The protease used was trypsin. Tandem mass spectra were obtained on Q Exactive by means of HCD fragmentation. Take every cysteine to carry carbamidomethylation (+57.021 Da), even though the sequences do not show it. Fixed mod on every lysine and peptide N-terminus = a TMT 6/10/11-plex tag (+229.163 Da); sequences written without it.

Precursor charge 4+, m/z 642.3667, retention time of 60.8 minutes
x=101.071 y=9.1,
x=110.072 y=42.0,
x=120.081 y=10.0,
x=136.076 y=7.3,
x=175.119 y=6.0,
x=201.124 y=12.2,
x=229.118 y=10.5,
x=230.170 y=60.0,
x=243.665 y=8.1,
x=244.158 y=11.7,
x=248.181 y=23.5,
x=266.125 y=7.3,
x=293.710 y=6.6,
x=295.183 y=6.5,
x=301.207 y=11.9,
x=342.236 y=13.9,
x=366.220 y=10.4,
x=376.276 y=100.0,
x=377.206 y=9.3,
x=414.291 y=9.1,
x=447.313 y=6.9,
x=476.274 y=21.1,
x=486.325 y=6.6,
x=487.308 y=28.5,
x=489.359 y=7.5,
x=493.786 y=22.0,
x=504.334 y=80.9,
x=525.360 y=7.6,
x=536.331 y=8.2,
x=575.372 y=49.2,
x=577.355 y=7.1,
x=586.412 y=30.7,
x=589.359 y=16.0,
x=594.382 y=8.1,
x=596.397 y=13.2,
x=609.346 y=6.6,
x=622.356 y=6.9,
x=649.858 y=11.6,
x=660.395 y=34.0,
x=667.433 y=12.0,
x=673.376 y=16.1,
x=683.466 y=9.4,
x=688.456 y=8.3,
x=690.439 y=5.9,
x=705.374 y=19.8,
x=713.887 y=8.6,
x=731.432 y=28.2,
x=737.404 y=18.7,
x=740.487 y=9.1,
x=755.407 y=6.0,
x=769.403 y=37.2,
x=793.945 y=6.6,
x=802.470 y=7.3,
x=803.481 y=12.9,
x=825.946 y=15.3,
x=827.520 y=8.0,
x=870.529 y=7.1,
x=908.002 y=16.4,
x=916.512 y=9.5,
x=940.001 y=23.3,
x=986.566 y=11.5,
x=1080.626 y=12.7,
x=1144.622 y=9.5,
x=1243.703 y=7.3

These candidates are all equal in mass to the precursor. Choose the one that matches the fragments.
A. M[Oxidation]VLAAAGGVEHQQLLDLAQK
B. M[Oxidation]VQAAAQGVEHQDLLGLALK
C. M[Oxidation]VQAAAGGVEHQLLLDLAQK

M[Oxidation]VLAAAGGVEHQQLLDLAQK (A).

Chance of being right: 99%
What each peak is: 101.071 [Q immonium], 110.072 [H immonium], 201.124 [VE-CO internal], 229.118 [VE internal], 230.170 [tag ion], 244.158 [y2-NH3++], 266.125 [HQ internal], 376.276 [y1], 377.206 [b1], 476.274 [b2], 486.325 [y2-H2O], 487.308 [y2-NH3], 504.334 [y2], 525.360 [b3-CH4SO], 575.372 [y3], 589.359 [b3], 596.397 [b4-CH4SO], 660.395 [b4], 667.433 [b5-CH4SO], 688.456 [y4], 705.374 [b12++], 731.432 [b5], 769.403 [b13++], 802.470 [b6], 803.481 [y5], 825.946 [b14++], 916.512 [b8], 940.001 [b16++], 1080.626 [b10-CH4SO], 1144.622 [b10]
Probably co-isolated: LREMLNISGPPLK, charge 3, m/z 642.72; its peaks: 489.359 [y2], 586.412 [y3], 683.466 [y4], 740.487 [y5], 827.520 [y6], 986.566 [b6], 1243.703 [b9]